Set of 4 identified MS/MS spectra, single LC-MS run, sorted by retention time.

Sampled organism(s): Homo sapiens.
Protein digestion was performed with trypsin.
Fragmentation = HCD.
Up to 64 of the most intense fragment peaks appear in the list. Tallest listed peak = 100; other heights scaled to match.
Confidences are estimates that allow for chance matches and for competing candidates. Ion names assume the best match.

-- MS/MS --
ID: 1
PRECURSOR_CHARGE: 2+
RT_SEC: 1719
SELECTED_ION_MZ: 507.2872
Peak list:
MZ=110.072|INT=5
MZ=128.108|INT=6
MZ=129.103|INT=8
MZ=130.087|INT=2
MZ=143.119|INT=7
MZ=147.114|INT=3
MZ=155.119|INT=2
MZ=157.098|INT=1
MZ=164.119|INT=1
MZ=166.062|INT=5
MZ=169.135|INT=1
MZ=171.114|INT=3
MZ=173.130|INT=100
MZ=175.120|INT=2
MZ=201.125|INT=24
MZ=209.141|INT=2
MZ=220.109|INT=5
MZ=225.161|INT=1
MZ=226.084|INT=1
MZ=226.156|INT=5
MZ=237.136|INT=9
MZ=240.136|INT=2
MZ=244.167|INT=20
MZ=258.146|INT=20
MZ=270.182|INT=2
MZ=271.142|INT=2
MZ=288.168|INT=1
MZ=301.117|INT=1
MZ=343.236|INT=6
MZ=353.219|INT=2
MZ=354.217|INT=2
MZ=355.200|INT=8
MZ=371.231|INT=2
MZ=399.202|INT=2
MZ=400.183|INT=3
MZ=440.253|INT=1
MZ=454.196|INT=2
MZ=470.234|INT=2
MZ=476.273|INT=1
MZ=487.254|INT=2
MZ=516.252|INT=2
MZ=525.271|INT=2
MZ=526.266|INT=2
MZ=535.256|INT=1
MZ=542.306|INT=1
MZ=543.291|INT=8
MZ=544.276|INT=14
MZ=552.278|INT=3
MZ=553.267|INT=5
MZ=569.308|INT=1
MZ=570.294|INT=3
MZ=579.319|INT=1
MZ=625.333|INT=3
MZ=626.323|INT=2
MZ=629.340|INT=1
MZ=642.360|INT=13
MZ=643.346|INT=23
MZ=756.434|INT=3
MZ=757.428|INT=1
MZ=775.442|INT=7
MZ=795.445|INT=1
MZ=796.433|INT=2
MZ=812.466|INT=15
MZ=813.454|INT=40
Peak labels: 173.130 (a(2)); 813.454 (y(8)); 201.125 (b(2)); 643.346 (y(6)); 244.167 (y(2)); 258.146 (b(3)); 544.276 (y(5)); 129.103 (y(1)-18); 355.200 (y(3)-17); 143.119 (internal GI-28); 343.236 (a(4)); 226.156 (y(2)-18); 147.114 (y(1)); 400.183 (internal VGN(+0.98)Q); 756.434 (y(7)); 171.114 (internal GI); 270.182 (internal VGI); 353.219 (b(4)-18); 371.231 (b(4)); 626.323 (y(6)-17); 487.254 (y(4)); 240.136 (b(3)-18); 130.087 (y(1)-17); 354.217 (y(3)-18); 301.117 (internal GN(+0.98)Q); 157.098 (internal VG)
Top candidate: TVGIVGN(+0.98)QPK
Estimated probability: 90%
Runners-up: TVGIVGNQ(+0.98)PK (5%)

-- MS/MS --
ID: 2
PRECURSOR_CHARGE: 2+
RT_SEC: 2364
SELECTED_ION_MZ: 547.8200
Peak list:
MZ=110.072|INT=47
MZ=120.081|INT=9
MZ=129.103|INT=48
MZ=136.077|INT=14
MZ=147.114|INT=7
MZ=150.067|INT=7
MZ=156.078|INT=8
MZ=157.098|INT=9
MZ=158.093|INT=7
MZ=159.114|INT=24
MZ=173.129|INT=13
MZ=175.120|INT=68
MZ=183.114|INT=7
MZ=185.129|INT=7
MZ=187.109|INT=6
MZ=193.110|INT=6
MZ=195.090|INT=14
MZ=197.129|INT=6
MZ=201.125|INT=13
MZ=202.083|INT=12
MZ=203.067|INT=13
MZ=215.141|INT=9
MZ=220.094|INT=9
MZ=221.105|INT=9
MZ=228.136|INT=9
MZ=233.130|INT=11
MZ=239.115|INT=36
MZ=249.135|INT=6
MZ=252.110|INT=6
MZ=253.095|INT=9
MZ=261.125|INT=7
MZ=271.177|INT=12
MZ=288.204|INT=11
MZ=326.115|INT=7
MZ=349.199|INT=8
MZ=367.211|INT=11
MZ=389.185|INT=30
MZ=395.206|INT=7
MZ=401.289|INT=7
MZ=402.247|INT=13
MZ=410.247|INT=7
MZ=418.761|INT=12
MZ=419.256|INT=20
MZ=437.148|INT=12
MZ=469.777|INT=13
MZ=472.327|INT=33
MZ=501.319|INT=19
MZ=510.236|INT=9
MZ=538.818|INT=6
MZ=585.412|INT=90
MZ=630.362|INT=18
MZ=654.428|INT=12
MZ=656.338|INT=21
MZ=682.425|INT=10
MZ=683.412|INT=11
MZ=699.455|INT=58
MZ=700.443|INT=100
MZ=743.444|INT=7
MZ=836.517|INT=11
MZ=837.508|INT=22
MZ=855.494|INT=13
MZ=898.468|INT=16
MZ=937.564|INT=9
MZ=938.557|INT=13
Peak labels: 700.443 (y(6)); 585.412 (y(5)); 175.120 (y(1)); 129.103 (a(2)); 110.072 (imm H); 239.115 (internal TH); 472.327 (y(4)); 419.256 (y(7)^2); 201.125 (internal VT); 173.129 (internal VT-28); 469.777 (y(8)^2); 271.177 (y(2)-17); 288.204 (y(2)); 683.412 (y(6)-17); 367.211 (a(4)); 510.236 (b(5)); 253.095 (internal HN(+0.98)); 157.098 (b(2)); 221.105 (internal TH-18); 158.093 (y(1)-17); 185.129 (internal IA); 395.206 (b(4)); 401.289 (y(3)); 183.114 (internal VT-18); 538.818 (precursor-18^2)
Top candidate: GVTHN(+0.98)IALLR
Estimated probability: 99%
Runners-up: none close

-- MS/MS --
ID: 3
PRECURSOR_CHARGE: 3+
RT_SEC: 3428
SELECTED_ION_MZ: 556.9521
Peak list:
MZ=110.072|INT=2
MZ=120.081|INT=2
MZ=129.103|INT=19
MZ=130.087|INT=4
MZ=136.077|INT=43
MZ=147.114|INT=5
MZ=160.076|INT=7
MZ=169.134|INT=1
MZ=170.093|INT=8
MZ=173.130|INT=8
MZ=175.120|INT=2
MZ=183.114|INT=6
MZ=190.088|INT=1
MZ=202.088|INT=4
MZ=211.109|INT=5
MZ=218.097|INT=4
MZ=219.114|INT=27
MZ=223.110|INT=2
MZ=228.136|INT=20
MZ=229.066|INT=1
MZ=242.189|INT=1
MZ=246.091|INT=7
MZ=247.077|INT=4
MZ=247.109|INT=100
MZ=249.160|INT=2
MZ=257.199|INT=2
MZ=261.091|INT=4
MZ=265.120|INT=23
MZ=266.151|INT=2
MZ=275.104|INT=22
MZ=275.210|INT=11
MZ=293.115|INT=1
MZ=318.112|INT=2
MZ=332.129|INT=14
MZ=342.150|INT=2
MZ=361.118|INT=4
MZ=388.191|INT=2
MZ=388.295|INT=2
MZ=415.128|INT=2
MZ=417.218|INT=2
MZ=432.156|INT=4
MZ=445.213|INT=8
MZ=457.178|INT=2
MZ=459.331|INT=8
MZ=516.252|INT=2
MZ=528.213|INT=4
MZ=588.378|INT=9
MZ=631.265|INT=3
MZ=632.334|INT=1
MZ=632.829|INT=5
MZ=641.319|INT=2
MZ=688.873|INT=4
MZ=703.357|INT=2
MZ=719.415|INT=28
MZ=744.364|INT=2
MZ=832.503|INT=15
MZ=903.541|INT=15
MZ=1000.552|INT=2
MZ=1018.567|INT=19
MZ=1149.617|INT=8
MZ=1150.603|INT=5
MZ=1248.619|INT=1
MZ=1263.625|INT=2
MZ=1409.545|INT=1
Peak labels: 136.077 (imm Y); 719.415 (y(6)); 265.120 (a(2)); 275.104 (b(2)-18); 228.136 (internal LN); 1018.567 (y(9)); 129.103 (y(1)-18); 832.503 (y(7)); 903.541 (y(8)); 332.129 (internal MEA); 275.210 (y(2)); 588.378 (y(5)); 459.331 (y(4)); 1149.617 (y(10)); 445.213 (internal AIME); 246.091 (internal NM); 147.114 (y(1)); 432.156 (internal NMDA); 688.873 (y(12)^2); 261.091 (internal ME); 218.097 (internal NM-28); 361.118 (internal NMD); 130.087 (y(1)-17); 247.077 (internal MD); 388.295 (y(3)); 318.112 (internal MDA); 257.199 (y(2)-18); 1000.552 (y(9)-18); 388.191 (b(3)-18); 632.334 (y(11)^2); 242.189 (internal IK); 293.115 (b(2))
Top candidate: (+42.01)-SYLNMDAIMEAIKK
Estimated probability: 99%
Runners-up: none close

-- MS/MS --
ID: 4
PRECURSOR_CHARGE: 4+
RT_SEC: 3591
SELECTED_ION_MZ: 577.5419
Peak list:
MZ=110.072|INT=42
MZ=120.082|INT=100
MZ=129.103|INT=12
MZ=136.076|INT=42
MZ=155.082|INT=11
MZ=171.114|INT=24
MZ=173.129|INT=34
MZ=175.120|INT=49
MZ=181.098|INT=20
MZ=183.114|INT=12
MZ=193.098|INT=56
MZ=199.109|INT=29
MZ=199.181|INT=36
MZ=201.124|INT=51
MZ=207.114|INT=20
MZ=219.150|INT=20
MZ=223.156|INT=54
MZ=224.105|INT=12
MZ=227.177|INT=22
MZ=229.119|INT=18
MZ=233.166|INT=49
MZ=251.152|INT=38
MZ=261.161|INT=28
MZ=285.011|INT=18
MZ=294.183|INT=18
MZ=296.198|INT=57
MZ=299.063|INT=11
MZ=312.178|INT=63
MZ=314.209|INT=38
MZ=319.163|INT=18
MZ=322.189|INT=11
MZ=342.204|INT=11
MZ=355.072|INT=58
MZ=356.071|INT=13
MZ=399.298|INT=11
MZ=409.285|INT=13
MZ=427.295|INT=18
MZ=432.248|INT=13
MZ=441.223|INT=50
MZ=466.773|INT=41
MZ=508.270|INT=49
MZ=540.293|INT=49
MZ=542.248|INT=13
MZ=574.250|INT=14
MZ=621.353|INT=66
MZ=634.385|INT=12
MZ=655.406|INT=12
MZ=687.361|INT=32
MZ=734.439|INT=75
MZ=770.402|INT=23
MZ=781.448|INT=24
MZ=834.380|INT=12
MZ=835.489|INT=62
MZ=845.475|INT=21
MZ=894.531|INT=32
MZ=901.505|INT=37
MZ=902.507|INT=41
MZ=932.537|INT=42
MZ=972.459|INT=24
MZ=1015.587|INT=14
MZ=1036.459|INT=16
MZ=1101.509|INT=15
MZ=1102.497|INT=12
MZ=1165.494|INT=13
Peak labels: 120.082 (imm F); 312.178 (y(2)); 296.198 (b(3)-18); 201.124 (b(2)); 441.223 (y(3)); 540.293 (y(4)); 175.120 (y(1)); 110.072 (imm H); 314.209 (b(3)); 173.129 (a(2)); 687.361 (y(5)); 972.459 (y(8)-64); 770.402 (y(6)-64); 427.295 (b(4)); 1036.459 (y(8)); 574.250 (y(9)-18^2); 1165.494 (y(9)); 409.285 (b(4)-18); 183.114 (b(2)-18); 655.406 (b(6)); 399.298 (a(4)); 342.204 (internal LLD)
Top candidate: ISLLLDPGSFVESDM(+15.99)FVEHR
Estimated probability: 99%
Runners-up: none close